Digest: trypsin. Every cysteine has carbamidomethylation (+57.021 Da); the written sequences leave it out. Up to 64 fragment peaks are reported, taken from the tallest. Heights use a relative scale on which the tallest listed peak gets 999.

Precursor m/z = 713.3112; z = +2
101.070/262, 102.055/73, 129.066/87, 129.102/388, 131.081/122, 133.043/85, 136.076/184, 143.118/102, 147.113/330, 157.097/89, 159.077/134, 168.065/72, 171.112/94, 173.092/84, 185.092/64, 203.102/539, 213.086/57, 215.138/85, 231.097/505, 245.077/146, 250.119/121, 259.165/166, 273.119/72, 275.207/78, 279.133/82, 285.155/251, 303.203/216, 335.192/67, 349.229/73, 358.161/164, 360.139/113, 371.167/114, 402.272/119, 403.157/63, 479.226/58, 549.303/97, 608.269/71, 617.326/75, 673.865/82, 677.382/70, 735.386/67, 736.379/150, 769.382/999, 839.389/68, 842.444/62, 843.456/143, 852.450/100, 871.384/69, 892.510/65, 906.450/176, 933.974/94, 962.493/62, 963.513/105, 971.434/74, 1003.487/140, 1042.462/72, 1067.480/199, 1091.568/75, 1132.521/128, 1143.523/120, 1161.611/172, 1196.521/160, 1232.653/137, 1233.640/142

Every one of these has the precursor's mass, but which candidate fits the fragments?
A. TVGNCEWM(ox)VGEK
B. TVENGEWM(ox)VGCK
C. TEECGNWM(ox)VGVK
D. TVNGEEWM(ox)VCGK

C, which is TEECGNWM(ox)VGVK. The matched b and y ions number 1 for A, 1 for B, 8 for C and 1 for D.

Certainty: firm
Peak labels: 203.10 = a2, 231.10 = b2, 129.10 = y1-18, 147.11 = y1, 303.20 = y3, 906.45 = y8, 402.27 = y4, 360.14 = b3, 549.30 = y5, 133.04 = immonium C(cam), 102.06 = immonium E, 735.39 = y6, 213.09 = b2-18